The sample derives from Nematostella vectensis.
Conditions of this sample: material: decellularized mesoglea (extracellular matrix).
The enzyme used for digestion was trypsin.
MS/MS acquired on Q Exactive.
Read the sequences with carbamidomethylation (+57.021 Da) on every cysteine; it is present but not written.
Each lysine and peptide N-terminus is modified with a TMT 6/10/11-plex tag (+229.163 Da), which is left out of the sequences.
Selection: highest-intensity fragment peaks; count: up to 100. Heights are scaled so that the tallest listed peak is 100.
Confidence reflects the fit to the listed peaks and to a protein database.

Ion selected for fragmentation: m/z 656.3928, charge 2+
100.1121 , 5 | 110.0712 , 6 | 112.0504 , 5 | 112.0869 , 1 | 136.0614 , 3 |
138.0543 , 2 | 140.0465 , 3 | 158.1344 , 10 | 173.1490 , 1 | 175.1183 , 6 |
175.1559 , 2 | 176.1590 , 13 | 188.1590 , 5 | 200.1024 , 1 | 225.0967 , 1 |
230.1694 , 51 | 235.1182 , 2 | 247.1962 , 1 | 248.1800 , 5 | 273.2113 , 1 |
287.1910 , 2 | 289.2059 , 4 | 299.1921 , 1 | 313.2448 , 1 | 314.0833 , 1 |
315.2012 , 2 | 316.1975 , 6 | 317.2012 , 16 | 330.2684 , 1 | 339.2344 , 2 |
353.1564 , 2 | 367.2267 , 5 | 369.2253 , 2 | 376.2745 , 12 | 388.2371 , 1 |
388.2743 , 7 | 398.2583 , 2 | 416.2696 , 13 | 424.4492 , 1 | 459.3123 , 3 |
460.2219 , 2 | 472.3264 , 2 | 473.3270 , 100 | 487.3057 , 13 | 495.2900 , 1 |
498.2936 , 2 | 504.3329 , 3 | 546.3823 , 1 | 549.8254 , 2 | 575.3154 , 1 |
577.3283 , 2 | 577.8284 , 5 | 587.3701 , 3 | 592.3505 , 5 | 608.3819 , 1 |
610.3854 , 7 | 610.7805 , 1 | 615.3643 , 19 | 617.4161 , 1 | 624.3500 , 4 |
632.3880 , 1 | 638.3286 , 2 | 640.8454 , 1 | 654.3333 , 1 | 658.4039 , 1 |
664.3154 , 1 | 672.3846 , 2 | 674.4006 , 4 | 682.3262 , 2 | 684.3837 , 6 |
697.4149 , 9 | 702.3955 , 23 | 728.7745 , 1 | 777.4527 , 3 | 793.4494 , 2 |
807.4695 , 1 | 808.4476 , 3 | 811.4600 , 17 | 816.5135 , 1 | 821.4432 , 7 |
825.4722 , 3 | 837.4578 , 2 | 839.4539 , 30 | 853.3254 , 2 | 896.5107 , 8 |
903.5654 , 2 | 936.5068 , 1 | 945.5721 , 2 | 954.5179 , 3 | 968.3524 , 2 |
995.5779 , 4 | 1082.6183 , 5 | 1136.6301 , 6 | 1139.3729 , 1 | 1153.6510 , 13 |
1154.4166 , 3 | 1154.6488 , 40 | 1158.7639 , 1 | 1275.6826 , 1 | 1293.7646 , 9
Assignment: SVAQSHPK
Match confidence: near certain, 99%
Also possible: n/a
Chemical formula: C52[13C]8H100N14[15N]2O16 | Monoisotopic mass: 1310.7712 Da | Bond coverage: 7 of 7 | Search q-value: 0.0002 | Protein match: Sema domain-containing protein (NEMVEDRAFT_v1g244107, A7SBD7) | Order taken from the database: none
Interpreted peaks: 473.3270 y2+, 230.1694 intact tag, 839.4539 b6+, 702.3955 b5+, 615.3643 b4+, 811.4600 a6+, 317.2012 b1+, 416.2696 b2+, 487.3057 b3+, 376.2745 y1+, 697.4149 y4+, 896.5107 y6+, 821.4432 b6-H2O+, 610.3854 y3+, 388.2743 a2+, 110.0712 immonium H, 684.3837 b5-H2O+, 995.5779 y7+, 674.4006 a5+, 289.2059 a1+, 825.4722 y5+, 587.3701 a4+, 459.3123 a3+, 808.4476 y5-NH3+, 498.2936 y7++, 353.1564 int. QSH, 235.1182 int. HP, 398.2583 b2-H2O+, 200.1024 int. AQ, 807.4695 y5-H2O+, 936.5068 b7+, 225.0967 int. SH